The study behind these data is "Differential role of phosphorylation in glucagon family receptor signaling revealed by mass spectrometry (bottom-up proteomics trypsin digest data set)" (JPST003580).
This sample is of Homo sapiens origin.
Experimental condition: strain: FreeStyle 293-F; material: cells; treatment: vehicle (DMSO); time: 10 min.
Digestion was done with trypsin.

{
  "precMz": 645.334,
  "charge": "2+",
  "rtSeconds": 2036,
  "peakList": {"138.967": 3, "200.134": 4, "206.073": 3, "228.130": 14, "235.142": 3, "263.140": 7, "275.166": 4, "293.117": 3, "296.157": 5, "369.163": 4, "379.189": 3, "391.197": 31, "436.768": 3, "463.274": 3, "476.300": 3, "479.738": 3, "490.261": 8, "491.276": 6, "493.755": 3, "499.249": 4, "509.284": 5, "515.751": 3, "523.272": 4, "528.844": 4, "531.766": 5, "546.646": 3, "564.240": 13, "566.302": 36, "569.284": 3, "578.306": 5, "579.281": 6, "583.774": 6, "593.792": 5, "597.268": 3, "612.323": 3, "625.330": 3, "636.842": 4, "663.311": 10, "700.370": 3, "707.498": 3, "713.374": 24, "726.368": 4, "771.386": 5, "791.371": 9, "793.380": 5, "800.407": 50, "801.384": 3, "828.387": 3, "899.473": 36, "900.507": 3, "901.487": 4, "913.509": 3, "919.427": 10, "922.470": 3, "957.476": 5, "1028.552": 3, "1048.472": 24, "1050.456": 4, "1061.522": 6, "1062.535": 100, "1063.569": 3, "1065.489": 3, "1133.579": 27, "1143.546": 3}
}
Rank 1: [+57.0215]-VAYVSFGPHAGK, 80%
Precursor neutral mass: 1288.653 Da
Annotated peaks:
- b2, 228.130
- internal-YV-CO, 235.142
- internal-YV, 263.140
- b3, 391.197
- b4, 490.261
- b9-H2O^2+, 499.249
- y5, 509.284
- y10^2+, 531.766
- y6, 566.302
- y7, 713.374
- y8, 800.407
- y9, 899.473
- y10, 1062.535
- y11, 1133.579
- b11, 1143.546